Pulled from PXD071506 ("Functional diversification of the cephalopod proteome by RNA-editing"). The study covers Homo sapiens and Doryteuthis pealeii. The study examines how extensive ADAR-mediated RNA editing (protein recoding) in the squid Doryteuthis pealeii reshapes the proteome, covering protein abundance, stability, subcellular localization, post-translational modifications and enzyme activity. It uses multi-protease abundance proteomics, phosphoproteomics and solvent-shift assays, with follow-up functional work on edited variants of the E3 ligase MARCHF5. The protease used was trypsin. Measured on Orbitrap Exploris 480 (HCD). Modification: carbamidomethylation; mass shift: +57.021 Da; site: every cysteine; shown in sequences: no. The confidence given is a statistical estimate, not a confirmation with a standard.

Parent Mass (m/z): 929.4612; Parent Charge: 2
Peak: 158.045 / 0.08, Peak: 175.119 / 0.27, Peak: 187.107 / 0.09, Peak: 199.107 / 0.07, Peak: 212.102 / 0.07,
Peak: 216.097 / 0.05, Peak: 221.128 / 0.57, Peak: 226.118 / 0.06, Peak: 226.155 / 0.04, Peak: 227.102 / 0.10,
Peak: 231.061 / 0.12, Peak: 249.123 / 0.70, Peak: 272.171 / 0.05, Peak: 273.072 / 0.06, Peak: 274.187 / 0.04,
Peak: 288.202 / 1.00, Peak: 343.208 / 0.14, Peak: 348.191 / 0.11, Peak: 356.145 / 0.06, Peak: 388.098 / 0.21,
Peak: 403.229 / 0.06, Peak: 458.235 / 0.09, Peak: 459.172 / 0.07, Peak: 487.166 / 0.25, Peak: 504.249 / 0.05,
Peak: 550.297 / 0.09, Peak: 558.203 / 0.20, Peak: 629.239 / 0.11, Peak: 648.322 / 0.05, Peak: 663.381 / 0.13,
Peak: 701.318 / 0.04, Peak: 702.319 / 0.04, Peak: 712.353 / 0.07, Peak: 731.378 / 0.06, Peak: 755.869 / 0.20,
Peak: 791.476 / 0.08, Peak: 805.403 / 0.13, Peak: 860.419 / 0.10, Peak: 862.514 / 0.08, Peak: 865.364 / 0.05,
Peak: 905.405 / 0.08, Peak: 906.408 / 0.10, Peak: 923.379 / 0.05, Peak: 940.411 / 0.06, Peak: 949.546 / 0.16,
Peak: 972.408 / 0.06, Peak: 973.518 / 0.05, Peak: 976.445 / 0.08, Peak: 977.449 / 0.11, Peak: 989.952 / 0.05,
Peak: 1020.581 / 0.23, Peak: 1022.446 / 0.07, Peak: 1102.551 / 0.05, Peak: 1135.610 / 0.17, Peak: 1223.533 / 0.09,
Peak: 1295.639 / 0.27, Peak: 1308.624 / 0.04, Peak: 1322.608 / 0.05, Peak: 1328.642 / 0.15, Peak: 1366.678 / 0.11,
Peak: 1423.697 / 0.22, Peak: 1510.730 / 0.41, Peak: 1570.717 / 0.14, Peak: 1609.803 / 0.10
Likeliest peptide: TFVSGACDASAKLFDIR (almost certain, 99%)
Modified residues: only the fixed ones | Molecular formula: C81H128N22O26S | Matched intensity: 63% | Source protein: Guanine nucleotide-binding protein subunit beta (Q6TQF6) | Location: 199-215 | Observed mass: 1856.908 Da | Residues the ladder does not order: T1-F2
Fragment ions: [(175.119, "y1"), (288.202, "y2"), (403.229, "y3"), (550.297, "y4"), (663.381, "y5"), (791.476, "y6"), (862.514, "y7"), (949.546, "y8"), (1020.581, "y9"), (1135.610, "y10"), (1295.639, "y11"), (648.322, "y11^2"), (1366.678, "y12"), (1423.697, "y13"), (712.353, "y13^2"), (1510.730, "y14"), (755.869, "y14^2"), (1609.803, "y15"), (805.403, "y15^2"), (249.123, "b2"), (348.191, "b3"), (1308.624, "b13"), (1570.717, "b15"), (221.128, "a2"), (187.107, "internal VS"), (216.097, "internal SGA")]